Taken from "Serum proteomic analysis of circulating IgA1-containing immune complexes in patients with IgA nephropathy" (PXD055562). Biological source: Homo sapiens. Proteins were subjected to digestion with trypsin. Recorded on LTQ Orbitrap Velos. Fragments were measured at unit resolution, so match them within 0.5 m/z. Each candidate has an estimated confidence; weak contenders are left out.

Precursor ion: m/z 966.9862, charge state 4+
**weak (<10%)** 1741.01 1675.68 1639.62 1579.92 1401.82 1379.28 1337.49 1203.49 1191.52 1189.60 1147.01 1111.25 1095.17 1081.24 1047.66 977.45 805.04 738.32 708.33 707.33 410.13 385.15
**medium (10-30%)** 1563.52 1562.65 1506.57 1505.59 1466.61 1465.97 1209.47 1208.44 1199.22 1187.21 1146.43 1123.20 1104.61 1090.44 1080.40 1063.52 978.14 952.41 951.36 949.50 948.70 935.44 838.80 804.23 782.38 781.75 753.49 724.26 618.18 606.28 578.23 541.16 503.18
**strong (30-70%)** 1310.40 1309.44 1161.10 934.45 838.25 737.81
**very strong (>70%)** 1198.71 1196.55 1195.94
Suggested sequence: VVAQGVGIPEDSIFTM[Oxidation]ADRGECVPGEQEPEPILIPR
Confidence: 90%
Modified residues: oxidation on M16
Calculated monoisotopic mass: 3863.9074 Da
Precursor mass error: +2.2 ppm
Share of listed intensity explained: 29%
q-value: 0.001
Protein match: Protein AMBP (AMBP, P02760)
Protein positions: 167-202
Species: Homo sapiens
Order not shown by the fragments: V1-V6, G7-I8, P9-E21, P24-E26, P29-E30, P31-L33, I34-R36
Fragment assignments:
| m/z | ion |
|---|---|
| 385.15 | y3+ |
| 708.33 | y6+ |
| 934.45 | y8+ |
| 1063.52 | y9+ |
| 1191.52 | y10+ |
| 737.81 | y13++ |
| 1104.61 | y30+++ |
| 724.26 | b8+ |
| 1095.17 | b21++ |
| 1146.43 | b22++ |
| 1195.94 | b23++ |
| 1337.49 | b26++ |
| 1401.82 | b27++ |
| 1466.61 | b28++ |
| 1741.01 | b33++ |
| 1047.66 | b11-H2O+ |
| 1187.21 | b23-H2O++ |
| 935.44 | y8+ isotope |